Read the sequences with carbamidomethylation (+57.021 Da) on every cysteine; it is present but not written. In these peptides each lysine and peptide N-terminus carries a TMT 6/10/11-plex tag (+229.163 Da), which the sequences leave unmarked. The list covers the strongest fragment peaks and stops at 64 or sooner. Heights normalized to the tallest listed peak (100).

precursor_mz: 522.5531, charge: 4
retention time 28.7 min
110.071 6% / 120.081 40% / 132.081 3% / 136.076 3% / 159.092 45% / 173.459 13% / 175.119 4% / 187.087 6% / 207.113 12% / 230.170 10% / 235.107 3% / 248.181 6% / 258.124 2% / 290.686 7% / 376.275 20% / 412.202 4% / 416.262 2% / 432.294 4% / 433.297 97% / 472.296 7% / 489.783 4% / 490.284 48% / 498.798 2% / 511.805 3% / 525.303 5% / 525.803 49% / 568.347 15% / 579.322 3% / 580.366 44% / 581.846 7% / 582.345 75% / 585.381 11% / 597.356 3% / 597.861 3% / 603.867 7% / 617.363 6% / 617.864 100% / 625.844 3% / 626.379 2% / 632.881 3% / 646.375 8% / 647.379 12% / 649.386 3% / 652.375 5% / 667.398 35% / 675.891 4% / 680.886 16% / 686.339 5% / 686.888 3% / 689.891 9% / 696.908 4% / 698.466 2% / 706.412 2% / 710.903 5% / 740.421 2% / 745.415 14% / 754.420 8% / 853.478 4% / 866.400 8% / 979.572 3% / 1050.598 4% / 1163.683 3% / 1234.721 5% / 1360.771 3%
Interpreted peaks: 376.275 is y1+ +K | 433.297 is y2+ +G | 580.366 is y3+ +F | 290.686 is y3++ | 667.398 is y4+ +S | 853.478 is y5+ +W | 490.284 is b4++ | 1050.598 is b5+ +A | 525.803 is b5++ | 1163.683 is b6+ +L | 582.345 is b6++ | 1234.721 is b7+ +A | 617.864 is b7++ | 710.903 is b8++ +W | 754.420 is b9++ +S | 649.386 is y4-H2O+ | 745.415 is b9-H2O++ | 207.113 is internal-SF-CO | 235.107 is internal-SF | 258.124 is internal-AW | 120.081 is immonium F | 136.076 is immonium Y | 159.092 is immonium W | 230.170 is intact tag
What it could be:
  KYNDALAWSFGK (99%)
Modifications: only the fixed ones | Elemental formula: C90[13C]12H154N19[15N]3O24 | Precursor mass error: +0.6 ppm | Intensity explained: 74% | Protein: Disintegrin and metalloproteinase domain-containing protein 30 (ADAM30, Q9UKF2) | Organism: Homo sapiens | Observed mass: 2086.183 Da | Order taken from the database: K1-D4

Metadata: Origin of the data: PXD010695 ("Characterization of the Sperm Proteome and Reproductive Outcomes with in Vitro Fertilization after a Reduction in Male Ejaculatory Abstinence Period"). Material from Homo sapiens was analysed. Conditions of this sample: material: sperm from semen; clinical group: normal. Peptides were generated by digestion with trypsin. The peptide ions were fragmented by HCD; the mass spectrometer was Orbitrap Fusion.